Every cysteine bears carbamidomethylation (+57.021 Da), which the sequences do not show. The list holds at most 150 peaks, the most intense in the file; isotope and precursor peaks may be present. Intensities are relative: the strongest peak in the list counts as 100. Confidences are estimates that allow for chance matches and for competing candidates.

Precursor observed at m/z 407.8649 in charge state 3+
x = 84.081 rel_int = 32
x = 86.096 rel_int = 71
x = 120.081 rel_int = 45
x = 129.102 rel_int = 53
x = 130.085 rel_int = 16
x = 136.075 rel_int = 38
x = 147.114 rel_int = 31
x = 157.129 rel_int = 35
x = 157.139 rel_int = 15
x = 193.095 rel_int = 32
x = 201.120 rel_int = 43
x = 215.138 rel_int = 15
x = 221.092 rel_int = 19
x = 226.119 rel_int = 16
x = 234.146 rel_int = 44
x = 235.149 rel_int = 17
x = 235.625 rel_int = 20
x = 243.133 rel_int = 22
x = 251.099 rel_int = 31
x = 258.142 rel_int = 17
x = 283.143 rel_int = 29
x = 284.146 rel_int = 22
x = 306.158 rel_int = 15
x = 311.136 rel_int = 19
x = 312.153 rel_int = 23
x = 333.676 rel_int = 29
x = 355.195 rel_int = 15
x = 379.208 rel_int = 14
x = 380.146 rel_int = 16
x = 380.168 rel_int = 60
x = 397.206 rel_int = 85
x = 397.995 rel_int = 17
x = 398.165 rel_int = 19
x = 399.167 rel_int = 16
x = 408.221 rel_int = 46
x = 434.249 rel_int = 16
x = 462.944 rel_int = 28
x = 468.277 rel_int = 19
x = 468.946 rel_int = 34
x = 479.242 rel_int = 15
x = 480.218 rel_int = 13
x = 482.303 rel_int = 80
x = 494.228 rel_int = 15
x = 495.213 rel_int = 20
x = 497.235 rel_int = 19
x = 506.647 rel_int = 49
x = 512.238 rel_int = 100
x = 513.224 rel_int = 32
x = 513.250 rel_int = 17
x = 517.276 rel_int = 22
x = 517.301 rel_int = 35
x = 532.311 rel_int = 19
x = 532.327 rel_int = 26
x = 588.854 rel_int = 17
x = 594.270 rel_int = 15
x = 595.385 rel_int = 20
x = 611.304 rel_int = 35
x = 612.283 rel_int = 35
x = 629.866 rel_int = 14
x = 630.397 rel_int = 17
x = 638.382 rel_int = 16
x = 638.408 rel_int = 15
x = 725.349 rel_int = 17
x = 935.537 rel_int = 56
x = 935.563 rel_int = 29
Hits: {"FYSVNVDYSK": "99%"}
Calculated mass: 1220.5714 Da
Bond coverage: 8 of 9
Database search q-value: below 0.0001
Precursor neutral mass: 1220.573 Da
Residues whose order the peaks leave open: F1-Y2
Peak annotations: Imm-K-NH3 (84.081); Imm-F (120.081); y1-H2O+ (129.102); y1-NH3+ (130.085); Imm-Y (136.075); y1+ (147.114); y2+ (234.146); y2+ isotope (235.149); a2+ (283.143); y5++ (306.158); b2+ (311.136); b3-H2O+ (380.168); y3+ (397.206); b3+ (398.165); y4-H2O+ (494.228); y4-NH3+ (495.213); b4+ (497.235); y4+ (512.238); y5-NH3+ (594.270); y5+ (611.304); y6+ (725.349)

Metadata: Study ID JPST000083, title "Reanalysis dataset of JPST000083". The sample derives from Homo sapiens. Sample details: strain: 414C2 induced pluripotent stem cell line; material: cells. The peptides come from proteins digested with trypsin. Instrument = TripleTOF 5600.